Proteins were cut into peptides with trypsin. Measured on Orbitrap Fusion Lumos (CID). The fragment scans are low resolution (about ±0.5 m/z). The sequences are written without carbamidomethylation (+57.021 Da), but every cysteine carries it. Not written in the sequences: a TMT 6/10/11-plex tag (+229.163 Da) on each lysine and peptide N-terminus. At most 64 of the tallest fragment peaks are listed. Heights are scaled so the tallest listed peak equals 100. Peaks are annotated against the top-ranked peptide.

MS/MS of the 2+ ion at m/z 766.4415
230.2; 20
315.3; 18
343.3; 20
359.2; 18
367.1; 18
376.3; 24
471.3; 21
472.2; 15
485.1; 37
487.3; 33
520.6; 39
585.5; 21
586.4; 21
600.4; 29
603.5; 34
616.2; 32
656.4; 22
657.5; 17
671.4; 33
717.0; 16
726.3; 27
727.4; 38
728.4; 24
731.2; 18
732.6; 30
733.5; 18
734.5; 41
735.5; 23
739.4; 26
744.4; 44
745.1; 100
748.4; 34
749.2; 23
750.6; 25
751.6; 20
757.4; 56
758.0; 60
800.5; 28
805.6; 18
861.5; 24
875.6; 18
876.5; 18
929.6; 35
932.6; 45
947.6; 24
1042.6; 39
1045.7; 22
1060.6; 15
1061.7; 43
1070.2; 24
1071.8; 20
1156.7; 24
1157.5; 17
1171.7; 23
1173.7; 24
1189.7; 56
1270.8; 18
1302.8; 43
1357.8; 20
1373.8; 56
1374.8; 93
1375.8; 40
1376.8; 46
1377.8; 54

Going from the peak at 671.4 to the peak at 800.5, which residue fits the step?
Gap 129.1: glutamate (E), residue mass 129.0.

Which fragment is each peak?
376.3: y_1 +K
603.5: y_3 +LN
732.6: y_4 +E
861.5: y_5 +E
932.6: y_6 +A
1045.7: y_7 +L
1173.7: y_8 +Q
359.2: b_1 +E
487.3: b_2 +Q
600.4: b_3 +L
671.4: b_4 +A
800.5: b_5 +E
929.6: b_6 +E
1042.6: b_7 +L
1156.7: b_8 +N
585.5: y_3-H2O
586.4: y_3-NH3
757.4: precursor-H2O(2+)
733.5: y_4+i
1157.5: b_8+i

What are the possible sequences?
EQLAEELNK 99%

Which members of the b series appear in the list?
b1, b2, b3, b4, b5, b6, b7 and b8.

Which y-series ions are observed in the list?
y1, y3, y4, y5, y6, y7 and y8.

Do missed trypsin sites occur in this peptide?
Missed sites: 0.